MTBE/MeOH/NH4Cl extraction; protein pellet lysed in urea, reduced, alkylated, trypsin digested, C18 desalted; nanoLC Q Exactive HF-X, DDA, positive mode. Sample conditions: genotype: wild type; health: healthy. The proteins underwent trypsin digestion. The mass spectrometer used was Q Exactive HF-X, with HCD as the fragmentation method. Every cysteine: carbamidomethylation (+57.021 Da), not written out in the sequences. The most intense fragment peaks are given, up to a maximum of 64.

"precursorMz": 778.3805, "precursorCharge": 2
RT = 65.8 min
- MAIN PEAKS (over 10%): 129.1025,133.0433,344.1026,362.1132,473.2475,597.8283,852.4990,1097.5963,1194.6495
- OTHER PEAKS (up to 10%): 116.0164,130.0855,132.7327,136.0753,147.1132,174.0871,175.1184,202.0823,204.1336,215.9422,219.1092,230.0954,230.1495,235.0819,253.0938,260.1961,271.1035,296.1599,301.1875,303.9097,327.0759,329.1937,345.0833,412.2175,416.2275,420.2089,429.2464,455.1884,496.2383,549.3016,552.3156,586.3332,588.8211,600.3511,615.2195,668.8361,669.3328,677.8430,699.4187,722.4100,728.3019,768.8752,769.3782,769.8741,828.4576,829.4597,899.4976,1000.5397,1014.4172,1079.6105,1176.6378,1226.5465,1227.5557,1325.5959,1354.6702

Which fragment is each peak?
175.1184 [y1 +R]; 329.1937 [y3 +PG]; 416.2275 [y4 +S]; 473.2475 [y5 +G]; 586.3332 [y6 +L]; 699.4187 [y7 +L]; 828.4576 [y8 +E]; 899.4976 [y9 +A]; 1000.5397 [y10 +T]; 1097.5963 [y11 +P]; 549.3016 [y11(2+)]; 1194.6495 [y12 +P]; 597.8283 [y12(2+)]; 1354.6702 [y13 +C]; 677.8430 [y13(2+)]; 202.0823 [b2 +NS]; 362.1132 [b3 +C]; 728.3019 [b7]; 1176.6378 [y12-H2O]; 588.8211 [y12-H2O(2+)]; 668.8361 [y13-H2O(2+)]; 669.3328 [y13-NH3(2+)]; 344.1026 [b3-H2O]; 345.0833 [b3-NH3]; 174.0871 [a2]; 769.3782 [p-H2O(2+)]; 769.8741 [p-NH3(2+)]; 296.1599 [internal-PPT]; 496.2383 [internal-PPTAE]; 133.0433 [immonium C(cam)]

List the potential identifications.
NSCPPTAELLGSPGR
P(correct): 0.99
Not ruled out: none

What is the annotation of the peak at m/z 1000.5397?
Ion: y10. m/z: 1000.5397. Corresponds to the last 10 residues (TAELLGSPGR), charge 1+.

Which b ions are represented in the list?
b2, b3 and b7.

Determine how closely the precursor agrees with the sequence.
Calculated m/z: 778.3803; error: +0.3 ppm.